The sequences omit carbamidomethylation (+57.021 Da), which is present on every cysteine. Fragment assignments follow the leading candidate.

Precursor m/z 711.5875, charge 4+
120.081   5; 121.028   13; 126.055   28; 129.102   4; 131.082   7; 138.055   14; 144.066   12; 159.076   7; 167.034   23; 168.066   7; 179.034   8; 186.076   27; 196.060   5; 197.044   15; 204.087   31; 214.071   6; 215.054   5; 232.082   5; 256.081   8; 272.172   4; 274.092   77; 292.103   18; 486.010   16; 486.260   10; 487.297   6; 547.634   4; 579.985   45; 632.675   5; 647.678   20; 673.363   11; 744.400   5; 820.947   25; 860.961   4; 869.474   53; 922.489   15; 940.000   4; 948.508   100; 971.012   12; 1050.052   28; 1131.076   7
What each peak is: none
Candidates, best first: no confident match
Neutral mass: 2842.321 Da

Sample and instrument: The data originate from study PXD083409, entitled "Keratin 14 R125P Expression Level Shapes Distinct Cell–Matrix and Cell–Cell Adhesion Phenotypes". Sampled organism(s): Homo sapiens. Sample conditions: material: integrin adhesion complexes from keratinocytes; time: 72 h culture; extract: DTBP-crosslinked integrin adhesion complex isolation, in-gel trypsin digestion. Digestion was done with trypsin. Instrument | Q Exactive HF.